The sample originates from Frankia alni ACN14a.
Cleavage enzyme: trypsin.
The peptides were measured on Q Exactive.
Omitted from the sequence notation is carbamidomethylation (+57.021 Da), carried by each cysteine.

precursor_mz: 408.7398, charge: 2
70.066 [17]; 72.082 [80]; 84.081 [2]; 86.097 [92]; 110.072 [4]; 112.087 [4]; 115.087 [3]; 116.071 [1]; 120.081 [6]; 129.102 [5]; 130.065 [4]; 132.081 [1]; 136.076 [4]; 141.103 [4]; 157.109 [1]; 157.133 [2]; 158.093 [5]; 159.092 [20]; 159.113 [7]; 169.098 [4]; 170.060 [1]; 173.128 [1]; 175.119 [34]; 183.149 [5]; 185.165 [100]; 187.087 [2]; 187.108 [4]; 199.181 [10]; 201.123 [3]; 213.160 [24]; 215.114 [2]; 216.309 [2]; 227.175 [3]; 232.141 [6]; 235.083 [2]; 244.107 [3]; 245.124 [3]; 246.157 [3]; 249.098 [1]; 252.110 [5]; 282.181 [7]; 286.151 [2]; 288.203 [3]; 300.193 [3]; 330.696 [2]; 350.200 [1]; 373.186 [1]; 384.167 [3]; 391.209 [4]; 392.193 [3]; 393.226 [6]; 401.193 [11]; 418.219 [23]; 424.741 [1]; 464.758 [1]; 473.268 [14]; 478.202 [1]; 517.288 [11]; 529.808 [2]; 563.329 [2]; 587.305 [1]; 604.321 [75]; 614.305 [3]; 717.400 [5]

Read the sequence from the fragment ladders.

Precursor record: m/z 408.7398 | charge 2+ | neutral mass 815.465 Da.

The y ladder begins at 19.018 (water plus a proton) and is read from the C-terminus:
y1 175.119: +156.101 = R
y2 232.141: +57.022 = G
y3 418.219: +186.078 = W
y4 517.288: +99.069 = V
y5 604.321: +87.033 = S
y6 717.400: +113.079 = L/I
Gap from the last y ion to MH+: 99.07 = V

b-ion series, N-terminus onward, starting at 1.007 (a proton):
b2 213.160: +212.153 = maybe L/I + V; order not shown
b3 300.193: +87.033 = S

The peptide in the match is VLSVWGR, at 815.465 Da by calculation. The ladders do not distinguish L from I.

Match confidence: 0.99
Assigned peaks: 185.165: a_2 | 86.097: imm L/I | 72.082: imm V | 604.321: y_5 | 175.119: y_1 | 213.160: b_2 | 418.219: y_3 | 159.092: imm W | 517.288: y_4 | 401.193: y_3-NH3 | 282.181: b_3-H2O | 159.113: SV-CO internal | 232.141: y_2 | 717.400: y_6 | 158.093: y_1-NH3 | 112.087: imm R-NH3 | 187.108: SV internal | 169.098: SV-H2O internal | 201.123: LS internal | 300.193: b_3 | 244.107: WG internal | 215.114: y_2-NH3 | 173.128: LS-CO internal | 157.109: y_1-H2O | 350.200: y_6-H2O^2+ | 373.186: SVW internal